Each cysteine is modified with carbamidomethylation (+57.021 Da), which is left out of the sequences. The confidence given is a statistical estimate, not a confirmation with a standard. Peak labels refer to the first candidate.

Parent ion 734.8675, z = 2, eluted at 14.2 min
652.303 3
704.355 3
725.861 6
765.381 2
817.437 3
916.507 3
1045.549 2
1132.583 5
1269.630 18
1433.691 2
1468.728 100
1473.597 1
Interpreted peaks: 652.303 b6, 704.355 y6, 725.861 precursor-H2O++, 765.381 b7, 817.437 y7, 916.507 y8, 1045.549 y9, 1132.583 y10, 1269.630 y11, 1468.728 precursor
First choice: AQHSEVIGTEELR
Est. probability: 0.99
Intensity explained: 98%
Backbone bonds with an ion: 6 of 12
Organism: Periconia digitata
Precursor neutral mass: 1467.720 Da
Specificity: one end was not made by the enzyme
Stretches of unproven order: A1-Q2, G8-R13

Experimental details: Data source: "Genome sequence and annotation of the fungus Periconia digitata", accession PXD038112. Sample: Periconia digitata. The sample: strain: Y3 (CNCM I-4278); material: mycelium. enzyme=trypsin. Acquisition was done on timsTOF Pro.